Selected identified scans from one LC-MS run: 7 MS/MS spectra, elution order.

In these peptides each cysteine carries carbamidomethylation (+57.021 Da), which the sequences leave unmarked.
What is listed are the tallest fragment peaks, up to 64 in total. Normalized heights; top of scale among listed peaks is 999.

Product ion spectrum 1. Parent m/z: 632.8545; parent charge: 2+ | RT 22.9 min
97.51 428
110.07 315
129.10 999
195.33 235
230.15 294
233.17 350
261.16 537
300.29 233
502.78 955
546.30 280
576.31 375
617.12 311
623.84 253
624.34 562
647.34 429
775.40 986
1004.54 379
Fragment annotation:
mz,ion
230.15,internal TK
233.17,a2
261.16,b2
502.78,y9^2+
546.30,y5
576.31,y10^2+
624.34,parent-17^2+
647.34,y6
775.40,y7
1004.54,y9
Likeliest peptide: LFTKQTGEKGR
ID confidence: very strong

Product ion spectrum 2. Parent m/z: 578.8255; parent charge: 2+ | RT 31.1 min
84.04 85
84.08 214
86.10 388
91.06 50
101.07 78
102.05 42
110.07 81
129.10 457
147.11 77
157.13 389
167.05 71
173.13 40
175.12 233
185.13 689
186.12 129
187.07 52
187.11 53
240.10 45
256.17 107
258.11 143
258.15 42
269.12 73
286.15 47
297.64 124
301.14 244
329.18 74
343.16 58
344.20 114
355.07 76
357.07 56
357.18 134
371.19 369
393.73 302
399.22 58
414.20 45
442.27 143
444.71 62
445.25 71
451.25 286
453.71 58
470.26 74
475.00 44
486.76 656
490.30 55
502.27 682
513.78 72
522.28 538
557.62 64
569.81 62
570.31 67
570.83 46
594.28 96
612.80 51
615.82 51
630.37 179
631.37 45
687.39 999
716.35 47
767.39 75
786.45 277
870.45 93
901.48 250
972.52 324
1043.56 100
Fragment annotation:
mz,ion
84.04,immonium Q-17
84.08,immonium K-17
86.10,immonium L/I
101.07,immonium Q
157.13,a2
175.12,y1
185.13,b2
186.12,internal GK
187.07,internal AD
256.17,b3
258.11,internal AAD
286.15,y2-17
343.16,internal ADVG
344.20,y7^2+
357.18,internal AADV
371.19,b4
393.73,y8^2+
442.27,a5
445.25,y4
451.25,y9^2+
470.26,b5
486.76,y10^2+
502.27,y5
522.28,y11^2+
569.81,parent-18^2+
570.31,parent-17^2+
630.37,y6
687.39,y7
786.45,y8
901.48,y9
972.52,y10
1043.56,y11
Likeliest peptide: LAADVGKGAAQR
ID confidence: very strong

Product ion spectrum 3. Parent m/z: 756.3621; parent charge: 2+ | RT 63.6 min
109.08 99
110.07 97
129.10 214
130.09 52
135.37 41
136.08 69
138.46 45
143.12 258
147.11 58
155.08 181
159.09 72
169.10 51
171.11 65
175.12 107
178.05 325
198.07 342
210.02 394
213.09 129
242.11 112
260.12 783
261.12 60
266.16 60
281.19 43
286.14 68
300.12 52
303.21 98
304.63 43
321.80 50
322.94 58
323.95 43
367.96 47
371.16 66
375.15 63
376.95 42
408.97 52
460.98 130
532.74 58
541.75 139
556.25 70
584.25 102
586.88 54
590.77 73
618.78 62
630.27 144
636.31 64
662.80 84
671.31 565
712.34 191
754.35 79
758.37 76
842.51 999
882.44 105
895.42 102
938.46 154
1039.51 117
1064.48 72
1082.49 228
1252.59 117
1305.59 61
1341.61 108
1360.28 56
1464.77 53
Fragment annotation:
mz,ion
110.07,immonium H
143.12,a2
171.11,b2
242.11,y3-18
260.12,y3
300.12,internal PDS
371.16,internal PASD
375.15,y4
584.25,internal PDSFH
630.27,y7
662.80,y13-17^2+
671.31,y13^2+
712.34,internal PDSFHK
754.35,b7
758.37,y8
882.44,b8
895.42,y9
1252.59,b12
1341.61,y13
Likeliest peptide: GLPDSFHKPASDPGS
ID confidence: strong

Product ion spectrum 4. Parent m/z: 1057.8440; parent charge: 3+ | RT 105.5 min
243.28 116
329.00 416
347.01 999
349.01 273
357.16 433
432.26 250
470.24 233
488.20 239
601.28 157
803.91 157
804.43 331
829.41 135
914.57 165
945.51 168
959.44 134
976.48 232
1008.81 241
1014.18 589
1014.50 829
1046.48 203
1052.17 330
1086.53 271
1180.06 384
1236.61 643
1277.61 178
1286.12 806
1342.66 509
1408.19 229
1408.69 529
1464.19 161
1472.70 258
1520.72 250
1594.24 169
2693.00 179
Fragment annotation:
mz,ion
357.16,b3
432.26,y3
488.20,b4
601.28,b5
945.51,y8
1052.17,parent-17^3+
1086.53,y17^2+
1236.61,y19^2+
1277.61,b20^2+
1286.12,y20^2+
1342.66,y21^2+
1408.19,y22^2+
1408.69,y22^2+ 13C
1520.72,y24^2+
Likeliest peptide: MPQMIVNWQQQQRENWEKAQADKER
ID confidence: strong

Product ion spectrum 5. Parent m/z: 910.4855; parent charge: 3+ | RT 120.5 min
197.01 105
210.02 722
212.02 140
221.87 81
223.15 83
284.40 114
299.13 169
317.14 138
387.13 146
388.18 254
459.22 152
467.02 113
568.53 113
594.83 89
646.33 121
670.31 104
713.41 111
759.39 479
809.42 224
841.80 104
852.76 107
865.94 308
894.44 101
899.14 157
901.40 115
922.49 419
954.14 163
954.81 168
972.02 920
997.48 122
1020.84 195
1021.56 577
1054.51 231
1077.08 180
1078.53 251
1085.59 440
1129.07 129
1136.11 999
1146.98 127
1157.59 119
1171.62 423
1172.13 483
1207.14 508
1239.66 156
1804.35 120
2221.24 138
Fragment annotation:
mz,ion
299.13,b3-18
317.14,b3
388.18,b4
459.22,b5
646.33,y11^2+
670.31,b7-18
759.39,y13^2+
865.94,y15^2+
922.49,y16^2+
972.02,y17^2+
1021.56,y18^2+
1077.08,y19-17^2+
1085.59,y19^2+
1136.11,y20^2+
1171.62,y21^2+
1207.14,y22^2+
Likeliest peptide: STQAATQVVLNVPETRVTCLESGLR
ID confidence: strong

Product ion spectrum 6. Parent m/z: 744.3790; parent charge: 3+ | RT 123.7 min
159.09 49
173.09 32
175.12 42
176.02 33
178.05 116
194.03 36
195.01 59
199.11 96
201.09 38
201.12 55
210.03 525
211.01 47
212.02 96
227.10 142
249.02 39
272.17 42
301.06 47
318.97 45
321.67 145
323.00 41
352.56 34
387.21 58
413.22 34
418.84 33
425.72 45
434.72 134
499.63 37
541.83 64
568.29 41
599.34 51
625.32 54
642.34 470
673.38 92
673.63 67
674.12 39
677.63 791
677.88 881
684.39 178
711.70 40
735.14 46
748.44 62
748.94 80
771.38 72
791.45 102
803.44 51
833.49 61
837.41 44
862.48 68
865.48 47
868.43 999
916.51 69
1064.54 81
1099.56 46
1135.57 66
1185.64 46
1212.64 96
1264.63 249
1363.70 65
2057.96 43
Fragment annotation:
mz,ion
175.12,y1
272.17,y2
321.67,y5^2+
387.21,internal LCL
425.72,y7-18^2+
434.72,y7^2+
568.29,b10^2+
625.32,y5-17
642.34,y5
771.38,y6
791.45,b6
862.48,b7
868.43,y7
1064.54,b9
1135.57,b10
1264.63,b11
1363.70,b12
Likeliest peptide: KYLCLLASDAEVPEPCLPR
ID confidence: very strong

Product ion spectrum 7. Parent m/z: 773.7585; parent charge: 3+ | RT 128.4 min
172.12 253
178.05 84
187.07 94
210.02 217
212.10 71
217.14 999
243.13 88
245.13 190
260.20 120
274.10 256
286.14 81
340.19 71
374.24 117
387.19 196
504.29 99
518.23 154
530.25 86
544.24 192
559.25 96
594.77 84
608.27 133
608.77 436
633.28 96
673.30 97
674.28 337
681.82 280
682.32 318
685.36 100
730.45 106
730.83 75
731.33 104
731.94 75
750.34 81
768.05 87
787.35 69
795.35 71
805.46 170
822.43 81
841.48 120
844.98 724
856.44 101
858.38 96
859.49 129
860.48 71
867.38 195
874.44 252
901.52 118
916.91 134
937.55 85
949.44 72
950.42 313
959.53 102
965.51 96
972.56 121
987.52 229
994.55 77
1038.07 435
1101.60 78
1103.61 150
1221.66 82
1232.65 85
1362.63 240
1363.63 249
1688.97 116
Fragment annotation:
mz,ion
217.14,a2
245.13,b2
274.10,internal SDA
340.19,internal IPE
387.19,internal ISDA
518.23,b5
731.94,y13^2+
822.43,y7
844.98,y15^2+
901.52,y16^2+
994.55,y18^2+
1038.07,y19^2+
1688.97,y15
Likeliest peptide: MISDAIPELKASIKKGEDFVK
ID confidence: strong
Probable second peptide in the scan: SRIFPGDTILETGEVIPPMKEFPDQHH, charge 4, m/z 773.39; its peaks: b4 504.29, b8 874.44, b9 987.52, y11 1362.63

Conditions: Species listed for the study: Homo sapiens and Mus musculus. enzyme=trypsin. Spectra from Q Exactive.